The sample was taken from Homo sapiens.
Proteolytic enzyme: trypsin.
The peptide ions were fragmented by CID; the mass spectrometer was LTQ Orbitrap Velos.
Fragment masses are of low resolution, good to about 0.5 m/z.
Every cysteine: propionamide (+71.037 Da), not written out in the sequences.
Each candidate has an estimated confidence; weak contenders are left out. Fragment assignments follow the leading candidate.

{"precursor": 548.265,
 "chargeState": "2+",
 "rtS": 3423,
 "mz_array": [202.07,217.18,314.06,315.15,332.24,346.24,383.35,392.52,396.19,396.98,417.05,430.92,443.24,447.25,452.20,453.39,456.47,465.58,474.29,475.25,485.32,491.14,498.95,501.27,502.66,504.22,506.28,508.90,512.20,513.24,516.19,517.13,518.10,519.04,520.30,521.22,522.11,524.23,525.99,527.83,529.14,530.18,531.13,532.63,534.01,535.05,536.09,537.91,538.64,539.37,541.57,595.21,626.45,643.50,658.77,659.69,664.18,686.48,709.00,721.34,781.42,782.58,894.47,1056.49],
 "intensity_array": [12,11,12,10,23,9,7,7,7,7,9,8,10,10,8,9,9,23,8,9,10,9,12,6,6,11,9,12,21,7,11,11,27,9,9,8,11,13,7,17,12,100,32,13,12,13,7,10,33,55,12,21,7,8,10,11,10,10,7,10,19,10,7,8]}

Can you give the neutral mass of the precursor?
1094.515 Da, i.e. (m/z − 1.00728) × 2.

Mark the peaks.
mz,ion
453.39,y3
524.23,y4
595.21,y5
781.42,y6
894.47,y7
202.07,b2
501.27,b4
643.50,b6
626.45,b6-NH3
539.37,precursor-H2O^2+
782.58,y6 M+1

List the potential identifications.
- SNIWAAYDR | 99%

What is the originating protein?
Ragulator complex protein LAMTOR2 (LAMTOR2, Q9Y2Q5), residues 50 to 58.

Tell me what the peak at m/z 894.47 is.
m/z 894.47 is due to y7, that is, the last 7 residues (IWAAYDR), charge 1+.

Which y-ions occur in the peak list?
y3, y4, y5, y6 and y7.